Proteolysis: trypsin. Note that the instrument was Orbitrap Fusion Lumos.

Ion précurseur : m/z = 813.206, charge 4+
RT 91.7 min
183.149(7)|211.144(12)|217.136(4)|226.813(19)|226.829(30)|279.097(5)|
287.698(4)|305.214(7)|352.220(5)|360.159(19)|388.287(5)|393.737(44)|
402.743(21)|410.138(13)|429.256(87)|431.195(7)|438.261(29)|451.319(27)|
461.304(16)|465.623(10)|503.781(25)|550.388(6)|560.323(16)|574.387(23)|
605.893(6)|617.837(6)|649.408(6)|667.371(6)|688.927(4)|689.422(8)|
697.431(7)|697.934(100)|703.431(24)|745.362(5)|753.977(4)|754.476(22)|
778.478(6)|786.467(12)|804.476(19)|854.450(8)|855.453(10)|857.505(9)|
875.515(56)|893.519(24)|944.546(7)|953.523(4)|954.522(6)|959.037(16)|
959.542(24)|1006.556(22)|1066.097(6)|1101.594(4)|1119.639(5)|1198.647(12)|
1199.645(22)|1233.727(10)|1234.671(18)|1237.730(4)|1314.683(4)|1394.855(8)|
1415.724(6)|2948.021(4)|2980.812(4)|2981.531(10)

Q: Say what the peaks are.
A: 451.32 [y1 +K[TMTpro]] | 550.39 [y2 +V] | 778.48 [y4 +NN] | 605.89 [y5^2+ +K[TMTpro]] | 649.41 [y6^2+ +S] | 1394.86 [y7 +P] | 697.93 [y7^2+] | 465.62 [y7^3+] | 754.48 [y8^2+ +I] | 893.52 [y10^2+ +YD] | 959.04 [y11^2+ +M] | 1066.10 [y13^2+ +DV] | 461.30 [b2 +[TMTpro]-GV] | 574.39 [b3 +L] | 703.43 [b4 +E] | 804.48 [b5 +T] | 875.52 [b6 +A] | 1006.56 [b7 +M] | 1119.64 [b8 +L] | 1234.67 [b9 +D] | 688.93 [y7-18^2+] | 689.42 [y7-17^2+] | 786.47 [b5-18] | 857.51 [b6-18] | 183.15 [internal-IP-28] | 211.14 [internal-IP] | 279.10 [internal-YD] | 360.16 [internal-MLD] | 410.14 [internal-MYD] | 431.20 [internal-AMLD] | 944.55 [internal-PSK[TMTpro]NNV] | 305.21 [tag ion] | 959.54 [y11^2+ 13C]

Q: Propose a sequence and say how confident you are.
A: {"[TMTpro]-GVLETAMLDVMYDIPSK[TMTpro]NNVK[TMTpro]": 0.99}

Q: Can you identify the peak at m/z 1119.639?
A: It is b8 at m/z 1119.639: the first 8 residues (GVLETAML), charge 1+.